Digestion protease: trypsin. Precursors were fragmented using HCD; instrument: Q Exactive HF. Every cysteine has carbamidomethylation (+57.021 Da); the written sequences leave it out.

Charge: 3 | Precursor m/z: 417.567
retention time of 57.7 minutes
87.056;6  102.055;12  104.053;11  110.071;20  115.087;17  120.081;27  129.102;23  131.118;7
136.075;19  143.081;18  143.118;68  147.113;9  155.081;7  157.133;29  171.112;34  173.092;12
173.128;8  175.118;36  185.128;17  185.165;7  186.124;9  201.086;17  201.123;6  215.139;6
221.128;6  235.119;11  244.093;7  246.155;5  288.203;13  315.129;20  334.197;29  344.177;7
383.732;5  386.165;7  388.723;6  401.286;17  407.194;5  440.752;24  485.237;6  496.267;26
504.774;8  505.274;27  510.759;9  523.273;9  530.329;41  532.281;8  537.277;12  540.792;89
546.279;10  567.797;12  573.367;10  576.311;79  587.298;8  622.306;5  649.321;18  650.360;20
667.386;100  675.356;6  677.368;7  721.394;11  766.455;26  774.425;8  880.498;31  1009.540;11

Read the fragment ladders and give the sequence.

The precursor m/z of 417.567 at charge 3+ translates to a neutral mass of 1249.679 Da.

y ions: C-terminus first, starting mass water plus a proton (19.018):
y1 175.118: +156.100 = R
y2 288.203: +113.085 = L/I
y3 401.286: +113.083 = L/I
y4 530.329: +129.043 = E
y5 667.386: +137.057 = H
y6 766.455: +99.069 = V
y7 880.498: +114.043 = N
y8 1009.540: +129.042 = E
Subtract the last y ion from the whole peptide (MH+): 241.15 = a gap (could be L/I + Q, in either order)

b ions, from the N-terminus, starting at a proton (1.007):
b2 171.112: +170.105 = a gap (could be A + V, or G + L/I, in either order)
b? 485.237: +314.125 = a gap (could be Q + W, in either order)

The complement of y 1009.540 lies 71.04 from b 171.112: A

These steps get as far as {170.105}AENVHELLR, leaving the gaps open. Each L may be isoleucine.

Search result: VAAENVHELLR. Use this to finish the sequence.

- VA: calculated 170.106, observed 170.105
The whole peptide comes to 1249.678 Da, against 1249.679 measured.

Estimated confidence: 0.99
Matched peaks:
immonium N	87.056
immonium E	102.055
immonium H	110.071
int AA-CO	115.087
int AA	143.081
a2	143.118
b2	171.112
int AE-CO	173.092
y1	175.118
int AE	201.086
int EN	244.093
y2	288.203
int AEN	315.129
y5++	334.197
y6++	383.732
int AAEN	386.165
y3	401.286
y7++	440.752
b5	485.237
y8-H2O++	496.267
y8++	505.274
y4	530.329
y9-NH3++	532.281
y9++	540.792
y10-NH3++	567.797
y10++	576.311
y5-NH3	650.360
y5	667.386
y6	766.455
y7	880.498
y8	1009.540